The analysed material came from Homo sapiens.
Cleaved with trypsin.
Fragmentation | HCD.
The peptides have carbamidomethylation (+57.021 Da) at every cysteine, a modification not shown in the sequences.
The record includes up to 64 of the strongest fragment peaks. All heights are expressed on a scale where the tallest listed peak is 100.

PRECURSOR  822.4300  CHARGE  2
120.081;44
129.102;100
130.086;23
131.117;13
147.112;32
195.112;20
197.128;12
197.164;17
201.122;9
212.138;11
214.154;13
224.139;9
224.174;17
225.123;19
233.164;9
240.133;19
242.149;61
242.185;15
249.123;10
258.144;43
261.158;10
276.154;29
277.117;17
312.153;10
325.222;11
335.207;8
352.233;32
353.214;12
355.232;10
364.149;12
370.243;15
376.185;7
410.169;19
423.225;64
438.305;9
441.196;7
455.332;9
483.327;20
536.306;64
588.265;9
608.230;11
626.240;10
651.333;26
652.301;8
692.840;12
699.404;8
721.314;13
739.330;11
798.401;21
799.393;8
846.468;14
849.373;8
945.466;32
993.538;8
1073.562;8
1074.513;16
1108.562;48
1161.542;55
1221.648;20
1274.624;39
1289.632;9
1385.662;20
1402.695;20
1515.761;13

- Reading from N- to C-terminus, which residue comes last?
  Lysine (K).

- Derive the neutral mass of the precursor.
  Taking the proton mass 1.00728 off the m/z and then multiplying by 2 gives 1642.845 Da.

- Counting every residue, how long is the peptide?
  13 residues in total.

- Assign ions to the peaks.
    147.112 y1
  276.154 y2
  423.225 y3
  536.306 y4
  651.333 y5
  798.401 y6
  945.466 y7
  1074.513 y8
  1161.542 y9
  1274.624 y10
  1402.695 y11
  1515.761 y12
  242.185 b2
  370.243 b3
  483.327 b4
  699.404 b6
  846.468 b7
  993.538 b8
  1108.562 b9
  1221.648 b10
  129.102 y1-18
  130.086 y1-17
  258.144 y2-18
  1385.662 y11-17
  692.840 y11-18^2+
  224.174 b2-18
  352.233 b3-18
  353.214 b3-17
  455.332 a4
  201.122 internal LS
  214.154 internal LQ-28
  233.164 internal IF-28
  242.149 internal LQ
  249.123 internal EF-28
  261.158 internal IF
  277.117 internal EF
  355.232 internal LQL
  364.149 internal SEF
  376.185 internal FDI
  410.169 internal FFD
  120.081 Imm-F

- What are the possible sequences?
  KLQLSEFFDIFEK, good

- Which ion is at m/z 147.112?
  That peak, m/z 147.112, is y1: the last residue (K), charge 1+.

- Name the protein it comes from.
  Triacylglycerol hydrolase DDHD2 (DDHD2, O94830), residues 396 to 408.

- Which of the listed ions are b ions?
  b2, b3, b4, b6, b7, b8, b9 and b10.

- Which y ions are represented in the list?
  y1, y2, y3, y4, y5, y6, y7, y8, y9, y10, y11 and y12.